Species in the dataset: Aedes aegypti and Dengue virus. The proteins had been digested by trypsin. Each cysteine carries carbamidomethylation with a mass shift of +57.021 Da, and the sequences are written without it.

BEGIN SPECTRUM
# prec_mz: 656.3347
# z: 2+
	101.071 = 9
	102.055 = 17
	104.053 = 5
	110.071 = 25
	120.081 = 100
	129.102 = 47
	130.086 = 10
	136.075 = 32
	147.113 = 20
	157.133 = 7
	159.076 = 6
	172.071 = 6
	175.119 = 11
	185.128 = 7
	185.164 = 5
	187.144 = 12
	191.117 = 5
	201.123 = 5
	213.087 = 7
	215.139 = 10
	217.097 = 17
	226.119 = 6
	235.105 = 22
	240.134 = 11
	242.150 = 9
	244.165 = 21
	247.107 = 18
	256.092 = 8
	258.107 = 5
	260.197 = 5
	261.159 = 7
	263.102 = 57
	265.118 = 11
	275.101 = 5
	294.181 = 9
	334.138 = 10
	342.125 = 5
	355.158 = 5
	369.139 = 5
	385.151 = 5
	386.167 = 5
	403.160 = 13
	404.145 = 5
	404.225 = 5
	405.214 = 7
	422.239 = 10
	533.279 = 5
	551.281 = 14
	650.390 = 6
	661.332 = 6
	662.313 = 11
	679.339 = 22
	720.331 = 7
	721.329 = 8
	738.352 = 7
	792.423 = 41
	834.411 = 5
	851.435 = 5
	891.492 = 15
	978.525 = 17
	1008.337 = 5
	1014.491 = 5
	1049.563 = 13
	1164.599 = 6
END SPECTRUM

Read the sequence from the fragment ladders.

The precursor at m/z 656.3347, charge 2+, has a neutral mass of 1310.655 Da.

Take water plus a proton (19.018) as the start and read the y series from the C-terminus:
y1 147.113: +128.095 = K
y2 294.181: +147.068 = F
y3 422.239: +128.058 = Q
y4 551.281: +129.042 = E
y5 679.339: +128.058 = Q
y6 792.423: +113.084 = L/I
y7 891.492: +99.069 = V
y8 978.525: +87.033 = S
y9 1049.563: +71.038 = A
Going from the last y ion to the whole peptide (MH+): 262.10 = possibly D + F, or M + M (order not shown)

The b ladder begins at 1.007 (a proton) and is read from the N-terminus:
b2 263.102: +262.095 = possibly D + F, or M + M (order not shown)
b3 334.138: +71.036 = A

Combined: [gap 262.095]ASVLQEQFK. These steps give only the mass of each gap. L stands for leucine or isoleucine, which have the same mass.

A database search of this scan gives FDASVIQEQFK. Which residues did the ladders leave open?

Gap 262.095 -> FD (262.095)
Peptide mass: 1310.651 Da (calculated).

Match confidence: 0.99
Interpreted peaks: 147.113 (y1) | 294.181 (y2) | 422.239 (y3) | 551.281 (y4) | 679.339 (y5) | 792.423 (y6) | 891.492 (y7) | 978.525 (y8) | 1049.563 (y9) | 263.102 (b2) | 334.138 (b3) | 129.102 (y1-H2O) | 130.086 (y1-NH3) | 404.225 (y3-H2O) | 405.214 (y3-NH3) | 661.332 (y5-H2O) | 662.313 (y5-NH3) | 403.160 (b4-H2O) | 235.105 (a2) | 159.076 (int. AS) | 242.150 (int. IQ) | 258.107 (int. QE) | 386.167 (int. QEQ) | 101.071 (Q immonium) | 102.055 (E immonium) | 120.081 (F immonium)